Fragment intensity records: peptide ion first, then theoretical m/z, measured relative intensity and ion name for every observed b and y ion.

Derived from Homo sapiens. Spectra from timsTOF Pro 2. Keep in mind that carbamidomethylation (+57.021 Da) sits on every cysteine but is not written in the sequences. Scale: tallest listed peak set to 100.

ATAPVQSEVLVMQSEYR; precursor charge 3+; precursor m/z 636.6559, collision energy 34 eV
277.632 53 y4(2+)
338.182 30 y2
407.182 57 y6(2+)
440.250 23 b5
456.716 38 y7(2+)
467.225 36 y3
513.258 27 y8(2+)
554.257 87 y4
568.309 43 b6
682.315 100 y5
784.384 30 b8
784.393 28 y13(2+)
813.356 67 y6
883.452 35 b9
912.424 26 y7
1025.508 28 y8
1095.604 14 b11
1124.577 21 y9
1340.651 8 y11

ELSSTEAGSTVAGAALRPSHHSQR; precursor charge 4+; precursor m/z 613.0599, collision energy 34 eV
330.166 31 b3
332.667 35 y5(2+)
527.268 16 y4
594.821 31 y10(2+)
630.339 36 y11(2+)
647.288 27 b6
658.850 89 y12(2+)
664.327 31 y5
694.369 100 y13(2+)
743.903 20 y14(2+)
751.359 19 y6
775.347 29 b8
794.427 33 y15(2+)
837.943 40 y16(2+)
848.412 11 y7
866.453 48 y17(2+)
901.972 35 y18(2+)
966.493 36 y19(2+)
1017.017 24 y20(2+)

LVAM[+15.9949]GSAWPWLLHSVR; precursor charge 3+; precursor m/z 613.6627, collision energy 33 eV
498.278 61 y4
575.286 62 b6
611.362 72 y5
646.323 78 b7
704.878 100 y12(2+)
724.446 79 y6
778.396 79 y13(2+)
1007.578 67 y8
1115.534 73 b10
1193.658 77 y9

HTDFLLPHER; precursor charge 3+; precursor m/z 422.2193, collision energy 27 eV
354.141 24 b3
441.220 38 y3
456.259 27 y7(2+)
501.209 38 b4
538.273 100 y4
564.296 28 y9(2+)
614.293 55 b5
651.357 38 y5
727.377 40 b6
764.441 19 y6

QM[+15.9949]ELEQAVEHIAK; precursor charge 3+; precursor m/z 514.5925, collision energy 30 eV
276.101 67 b2
299.171 100 y5(2+)
331.234 75 y3
348.706 66 y6(2+)
405.144 60 b3
448.253 59 y8(2+)
468.293 67 y4
512.775 87 y9(2+)
518.228 70 b4
597.336 87 y5
647.271 68 b5
696.404 78 y6
767.441 97 y7
775.329 38 b6
846.366 36 b7
895.500 42 y8
1024.542 43 y9
1137.626 26 y10

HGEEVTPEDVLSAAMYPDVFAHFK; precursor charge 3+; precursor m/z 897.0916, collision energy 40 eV
294.181 55 y2
431.240 87 y3
497.709 71 b9(2+)
547.243 91 b10(2+)
552.241 73 b5
562.282 72 y9(2+)
603.786 84 b11(2+)
649.346 38 y5
653.289 39 b6
663.321 75 y11(2+)
698.840 78 y12(2+)
718.339 73 b14(2+)
783.859 100 b15(2+)
798.898 52 y14(2+)
863.441 61 y7
879.384 59 b8
960.494 81 y8
994.411 48 b9
1069.517 54 y19(2+)
1093.480 37 b10
1094.499 48 b20(2+)
1123.557 33 y9
1206.564 47 b11
1254.598 52 y10
1325.635 24 y11

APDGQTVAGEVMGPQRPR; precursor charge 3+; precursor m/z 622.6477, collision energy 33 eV
272.172 47 y2
341.146 20 b4
469.204 28 b5
563.793 43 y10(2+)
570.252 21 b6
599.311 29 y11(2+)
648.846 73 y12(2+)
653.384 20 y5
669.320 24 b7
699.370 100 y13(2+)
710.406 36 y6
740.357 32 b8
763.399 43 y14(2+)
791.910 43 y15(2+)
797.379 30 b9
849.423 71 y16(2+)
897.949 41 y17(2+)
926.421 36 b10
940.515 15 y8
1069.557 21 y9
1126.579 31 y10

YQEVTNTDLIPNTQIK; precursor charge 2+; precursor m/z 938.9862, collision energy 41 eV
292.129 78 b2
421.172 96 b3
489.303 45 y4
520.240 100 b4
621.288 80 b5
700.399 99 y6
813.483 39 y7
836.378 58 b7
926.567 66 y8
951.405 90 b8
1041.594 68 y9
1177.573 41 b10
1489.717 85 b13

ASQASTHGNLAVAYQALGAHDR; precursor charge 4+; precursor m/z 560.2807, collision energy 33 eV
214.106 95 y3(2+)
427.205 74 y3
434.225 63 y8(2+)
498.242 42 y4
546.252 63 b6
551.275 11 y10(2+)
555.263 81 y5
668.347 87 y6
686.336 60 b14(2+)
739.385 100 y7
846.932 4 y16(2+)
854.375 56 b9
867.443 98 y8
967.459 60 b10
1030.506 55 y9
1032.498 25 b21(2+)
1101.544 44 y10
1137.565 45 b12
1208.602 14 b13

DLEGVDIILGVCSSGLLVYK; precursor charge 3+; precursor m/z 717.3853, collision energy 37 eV
409.245 50 y3
513.768 83 y9(2+)
514.251 81 b5
563.302 100 y10(2+)
629.278 45 b6
692.434 53 y6
742.362 52 b7
866.498 53 y8
968.530 54 b9
1026.529 44 y9

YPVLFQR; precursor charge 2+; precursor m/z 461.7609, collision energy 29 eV
261.123 31 b2
450.246 48 y3
473.276 38 b4
563.330 100 y4
662.398 67 y5
748.403 20 b6
759.451 74 y6

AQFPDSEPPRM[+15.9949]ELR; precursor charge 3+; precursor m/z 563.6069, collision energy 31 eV
288.203 40 y2
417.246 61 y3
457.747 41 y7(2+)
565.785 37 y9(2+)
623.298 13 y10(2+)
671.825 84 y11(2+)
745.359 100 y12(2+)